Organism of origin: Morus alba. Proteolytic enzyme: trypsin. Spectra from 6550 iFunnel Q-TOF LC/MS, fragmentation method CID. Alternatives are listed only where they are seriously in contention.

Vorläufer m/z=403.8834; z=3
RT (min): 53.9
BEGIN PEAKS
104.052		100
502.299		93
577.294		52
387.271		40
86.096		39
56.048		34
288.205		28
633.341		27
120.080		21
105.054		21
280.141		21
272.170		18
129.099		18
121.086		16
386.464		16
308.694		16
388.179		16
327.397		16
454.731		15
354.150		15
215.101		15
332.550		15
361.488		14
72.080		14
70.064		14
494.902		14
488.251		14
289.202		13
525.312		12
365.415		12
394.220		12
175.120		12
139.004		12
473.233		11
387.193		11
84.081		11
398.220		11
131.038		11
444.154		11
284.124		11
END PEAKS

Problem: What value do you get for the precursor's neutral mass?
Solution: The expression (m/z − 1.00728) × 3 evaluates to 1208.628 Da.

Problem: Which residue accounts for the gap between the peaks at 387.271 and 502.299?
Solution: A gap of 115.028 fits aspartate (D), residue mass 115.027.

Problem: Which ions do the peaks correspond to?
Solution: 175.120: y1 | 288.205: y2 | 387.271: y3 | 502.299: y4 | 633.341: y5 | 577.294: b5 | 488.251: b4-H2O | 215.101: internal DV | 72.080: immonium V | 84.081: immonium K-NH3 | 86.096: immonium L/I | 104.052: immonium M | 120.080: immonium F | 105.054: immonium M+i

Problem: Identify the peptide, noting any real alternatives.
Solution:
1. KFETAMDVLR [0.99]

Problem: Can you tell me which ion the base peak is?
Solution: Identity of m/z 104.052: immonium M - the immonium ion of methionine.

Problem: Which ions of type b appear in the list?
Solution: b5.

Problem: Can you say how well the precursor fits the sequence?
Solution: m/z (calc) = 403.8814; error = +5.0 ppm.

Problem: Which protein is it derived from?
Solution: ATP synthase 24 kDa subunit (L484_005188, W9QC63, Morus notabilis), residues 160 to 169.